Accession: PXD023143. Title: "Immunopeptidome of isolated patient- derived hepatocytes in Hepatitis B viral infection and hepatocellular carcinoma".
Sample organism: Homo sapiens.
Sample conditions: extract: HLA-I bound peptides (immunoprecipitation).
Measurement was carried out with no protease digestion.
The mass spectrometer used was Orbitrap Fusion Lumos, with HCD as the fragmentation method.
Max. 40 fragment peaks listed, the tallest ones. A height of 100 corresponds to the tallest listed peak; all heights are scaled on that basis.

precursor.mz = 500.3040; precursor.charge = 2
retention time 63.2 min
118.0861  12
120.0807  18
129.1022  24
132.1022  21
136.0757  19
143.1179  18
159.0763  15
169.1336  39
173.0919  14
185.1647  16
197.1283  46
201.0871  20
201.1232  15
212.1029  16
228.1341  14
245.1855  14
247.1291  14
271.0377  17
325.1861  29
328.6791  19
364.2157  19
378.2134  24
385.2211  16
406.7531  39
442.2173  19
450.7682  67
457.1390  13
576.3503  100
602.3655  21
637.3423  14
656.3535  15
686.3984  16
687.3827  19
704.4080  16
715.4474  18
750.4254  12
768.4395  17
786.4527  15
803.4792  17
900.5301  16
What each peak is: y_1 132.1022, a_2 169.1336, b_2 197.1283, int. VQ 228.1341, y_2 245.1855, int. PVQ 325.1861, b_7 2+ 378.2134, y_8 2+ 450.7682, y_5 576.3503, int. PVQPPH 656.3535, y_6-NH3 687.3827, y_6 704.4080, y_7-NH3 786.4527, y_7 803.4792, y_8 900.5301
Hits:
#1 VPVQPPHLI (confidence 0.99)
PTMs: none; Precursor mass error: +2.1 ppm; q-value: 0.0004; From protein: Peroxisomal membrane protein PEX14 (PEX14, O75381)